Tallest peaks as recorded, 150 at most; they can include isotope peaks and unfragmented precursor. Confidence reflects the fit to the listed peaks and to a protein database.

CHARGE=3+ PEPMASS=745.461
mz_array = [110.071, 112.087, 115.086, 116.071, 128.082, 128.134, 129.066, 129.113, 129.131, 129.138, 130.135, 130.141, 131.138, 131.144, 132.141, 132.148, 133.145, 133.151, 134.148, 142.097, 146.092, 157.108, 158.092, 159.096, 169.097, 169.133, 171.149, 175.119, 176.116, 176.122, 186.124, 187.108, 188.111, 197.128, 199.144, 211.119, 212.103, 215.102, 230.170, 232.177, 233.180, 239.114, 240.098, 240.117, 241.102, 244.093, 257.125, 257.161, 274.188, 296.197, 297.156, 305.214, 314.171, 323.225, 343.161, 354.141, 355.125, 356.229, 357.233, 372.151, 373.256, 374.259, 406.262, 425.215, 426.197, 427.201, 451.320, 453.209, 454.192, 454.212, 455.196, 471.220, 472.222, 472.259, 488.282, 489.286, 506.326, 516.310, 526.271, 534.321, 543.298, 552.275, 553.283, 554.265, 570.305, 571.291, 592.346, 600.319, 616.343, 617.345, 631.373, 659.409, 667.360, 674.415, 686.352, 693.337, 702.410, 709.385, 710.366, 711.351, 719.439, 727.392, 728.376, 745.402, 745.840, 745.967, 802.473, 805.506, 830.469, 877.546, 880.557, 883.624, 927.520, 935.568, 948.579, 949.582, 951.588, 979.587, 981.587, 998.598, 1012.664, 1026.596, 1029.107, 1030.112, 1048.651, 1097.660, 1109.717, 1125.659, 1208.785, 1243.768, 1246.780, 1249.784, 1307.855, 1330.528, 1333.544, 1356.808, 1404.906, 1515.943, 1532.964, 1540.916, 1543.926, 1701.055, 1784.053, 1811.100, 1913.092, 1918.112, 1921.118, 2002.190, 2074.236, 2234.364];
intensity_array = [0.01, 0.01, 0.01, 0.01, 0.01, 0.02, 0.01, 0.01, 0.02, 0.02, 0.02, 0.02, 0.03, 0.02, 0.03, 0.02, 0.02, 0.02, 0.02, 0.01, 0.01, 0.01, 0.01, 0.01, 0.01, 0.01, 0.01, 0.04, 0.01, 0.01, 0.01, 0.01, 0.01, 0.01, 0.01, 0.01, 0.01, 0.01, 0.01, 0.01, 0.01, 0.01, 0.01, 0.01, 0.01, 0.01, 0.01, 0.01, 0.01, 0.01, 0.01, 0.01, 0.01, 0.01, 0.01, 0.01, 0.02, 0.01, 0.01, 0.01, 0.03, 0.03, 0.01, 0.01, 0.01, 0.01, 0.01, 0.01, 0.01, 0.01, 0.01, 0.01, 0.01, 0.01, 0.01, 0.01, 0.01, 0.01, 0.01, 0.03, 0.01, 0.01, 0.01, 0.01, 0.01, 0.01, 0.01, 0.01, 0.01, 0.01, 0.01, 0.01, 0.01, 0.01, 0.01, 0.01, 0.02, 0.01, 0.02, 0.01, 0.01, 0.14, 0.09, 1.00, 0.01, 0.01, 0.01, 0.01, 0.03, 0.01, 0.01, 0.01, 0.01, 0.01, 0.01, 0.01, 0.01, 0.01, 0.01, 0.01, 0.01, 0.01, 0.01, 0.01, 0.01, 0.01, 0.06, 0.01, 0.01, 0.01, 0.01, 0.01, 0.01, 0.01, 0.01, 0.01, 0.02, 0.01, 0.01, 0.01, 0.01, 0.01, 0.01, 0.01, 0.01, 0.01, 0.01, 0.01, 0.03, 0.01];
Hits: {"[TMTpro]-TQPAQPVVPEK[TMTpro]K[TMTpro]": "99%"}
Elemental formula: C83[13C]21H175N19[15N]6O27
Monoisotopic mass: 2233.3616 Da
Explained intensity: 24%
Bond coverage: 11 of 11
Stretches of unproven order: none
Ions assigned:
m/z 128.134: reporter
m/z 129.131: reporter
m/z 129.138: reporter
m/z 130.135: reporter
m/z 130.141: reporter
m/z 131.138: reporter
m/z 131.144: reporter
m/z 132.141: reporter
m/z 132.148: reporter
m/z 133.145: reporter
m/z 133.151: reporter
m/z 134.148: reporter
m/z 296.197: int PVV
m/z 297.156: int QPA
m/z 305.214: cleaved tag
m/z 406.262: b1
m/z 425.215: int QPAQ
m/z 451.320: y1
m/z 506.326: a2
m/z 516.310: b2-18
m/z 534.321: b2
m/z 592.346: int PAQPVV
m/z 631.373: b3
m/z 659.409: int PEK[TMTpro]
m/z 674.415: a4
m/z 702.410: b4
m/z 802.473: a5
m/z 830.469: b5
m/z 883.624: y2
m/z 927.520: b6
m/z 998.598: a7
m/z 1012.664: y3
m/z 1026.596: b7
m/z 1097.660: a8
m/z 1109.717: y4
m/z 1125.659: b8
m/z 1208.785: y5
m/z 1307.855: y6
m/z 1404.906: y7
m/z 1515.943: y8-17
m/z 1532.964: y8
m/z 1701.055: y10
m/z 1784.053: b11
m/z 1811.100: y11-18
m/z 2234.364: parent

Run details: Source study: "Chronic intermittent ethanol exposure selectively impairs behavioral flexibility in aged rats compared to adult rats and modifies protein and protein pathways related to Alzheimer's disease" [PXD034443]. The sample is from Rattus norvegicus. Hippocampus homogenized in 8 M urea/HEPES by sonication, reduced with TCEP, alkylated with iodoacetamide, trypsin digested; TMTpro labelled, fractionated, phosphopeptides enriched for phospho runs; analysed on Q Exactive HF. The peptides result from digestion with trypsin. Acquired on Q Exactive HF.